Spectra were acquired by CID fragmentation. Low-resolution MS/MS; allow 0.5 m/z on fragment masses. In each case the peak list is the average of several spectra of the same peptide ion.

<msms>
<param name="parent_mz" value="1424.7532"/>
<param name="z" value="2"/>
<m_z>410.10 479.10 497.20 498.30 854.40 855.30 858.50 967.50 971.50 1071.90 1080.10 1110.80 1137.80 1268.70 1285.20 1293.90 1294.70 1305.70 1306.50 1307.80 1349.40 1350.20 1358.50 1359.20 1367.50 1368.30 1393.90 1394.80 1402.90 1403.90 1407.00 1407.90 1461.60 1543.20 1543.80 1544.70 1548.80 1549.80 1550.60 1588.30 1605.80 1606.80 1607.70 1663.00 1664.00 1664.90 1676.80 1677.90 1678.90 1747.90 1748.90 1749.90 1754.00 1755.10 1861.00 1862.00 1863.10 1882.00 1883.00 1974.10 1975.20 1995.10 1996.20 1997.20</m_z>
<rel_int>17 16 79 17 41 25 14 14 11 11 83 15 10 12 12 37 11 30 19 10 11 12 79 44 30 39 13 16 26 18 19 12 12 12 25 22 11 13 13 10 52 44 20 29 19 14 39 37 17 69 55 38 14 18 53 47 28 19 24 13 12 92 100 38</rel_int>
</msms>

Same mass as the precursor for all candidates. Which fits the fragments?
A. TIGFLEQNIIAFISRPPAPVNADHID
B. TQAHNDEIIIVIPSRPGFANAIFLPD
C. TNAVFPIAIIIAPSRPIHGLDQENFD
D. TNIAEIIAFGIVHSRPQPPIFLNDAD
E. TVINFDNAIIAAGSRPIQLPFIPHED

E. In terms of matched b and y ions, the counts are 1 for A, 1 for B, 2 for C, 2 for D and 19 for E.

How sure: 99%
What each peak is:
410.10: b(4)-H2O
479.10: y(4)-H2O
497.20: y(4)
498.30: y(4) iso1
854.40: y(7)
855.30: y(7) iso1
858.50: b(8)-NH3
967.50: y(8)
971.50: b(9)-NH3
1080.10: y(20)++
1137.80: y(21)++
1293.90: b(24)++
1305.70: y(11)
1306.50: y(11) iso1
1358.50: b(25)++
1543.80: b(15)
1544.70: b(15) iso1
1548.80: y(13)
1549.80: y(13) iso1
1605.80: y(14)
1606.80: y(14) iso1
1676.80: y(15)
1677.90: y(15) iso1
1747.90: y(16)
1748.90: y(16) iso1
1754.00: b(17)
1755.10: b(17) iso1
1861.00: y(17)
1862.00: y(17) iso1
1882.00: b(18)
1883.00: b(18) iso1
1974.10: y(18)
1975.20: y(18) iso1
1995.10: b(19)
1996.20: b(19) iso1